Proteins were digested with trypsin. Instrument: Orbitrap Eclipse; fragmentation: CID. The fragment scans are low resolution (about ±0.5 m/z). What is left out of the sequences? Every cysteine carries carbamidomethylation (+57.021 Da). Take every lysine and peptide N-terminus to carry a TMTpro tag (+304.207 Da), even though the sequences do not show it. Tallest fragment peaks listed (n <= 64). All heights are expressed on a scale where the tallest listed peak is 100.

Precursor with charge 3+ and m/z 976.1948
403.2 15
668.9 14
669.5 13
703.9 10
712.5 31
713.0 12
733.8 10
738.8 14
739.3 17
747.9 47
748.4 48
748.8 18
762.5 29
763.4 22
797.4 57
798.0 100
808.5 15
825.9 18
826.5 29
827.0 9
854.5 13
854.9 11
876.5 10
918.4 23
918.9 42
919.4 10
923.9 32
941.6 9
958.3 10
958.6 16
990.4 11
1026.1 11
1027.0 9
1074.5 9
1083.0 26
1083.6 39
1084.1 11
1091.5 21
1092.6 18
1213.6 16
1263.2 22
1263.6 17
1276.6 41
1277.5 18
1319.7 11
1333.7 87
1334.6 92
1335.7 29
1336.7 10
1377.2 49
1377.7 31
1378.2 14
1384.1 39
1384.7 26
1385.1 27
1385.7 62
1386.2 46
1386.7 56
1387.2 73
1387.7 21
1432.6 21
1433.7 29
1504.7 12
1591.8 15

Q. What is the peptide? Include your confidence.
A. AKPTSGWSAVGGQTNNPYVLDR
Chance of being right: 0.99
Other candidates: nothing close

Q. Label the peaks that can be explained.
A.
y3	403.2
y6	762.5
y7	876.5
y8	990.4
y9	1091.5
y11	1276.6
y12	1333.7
y13	1432.6
b2	808.5
b7(2+)	668.9
b8(2+)	712.5
b9(2+)	748.4
b10(2+)	797.4
b11(2+)	826.5
b12(2+)	854.5
b13(2+)	918.9
b15(2+)	1026.1
b16(2+)	1083.0
b18(2+)	1213.6
b19(2+)	1263.2
b21(2+)	1377.2
b20(2+) or b7-NH3	1319.7
y11+i	1277.5

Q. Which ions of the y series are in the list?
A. y3, y6, y7, y8, y9, y11, y12 and y13.

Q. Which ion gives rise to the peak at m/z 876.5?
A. The annotation at m/z 876.5 is y7, which stands for the last 7 residues (NPYVLDR), charge 1+.

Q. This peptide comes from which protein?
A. N-carbamoylputrescine amidase (KY5_6137c, A0A291QI86), residues 118 to 139.

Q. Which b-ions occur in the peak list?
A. b2, b7, b8, b9, b10, b11, b12, b13, b15, b16, b18, b19 and b21.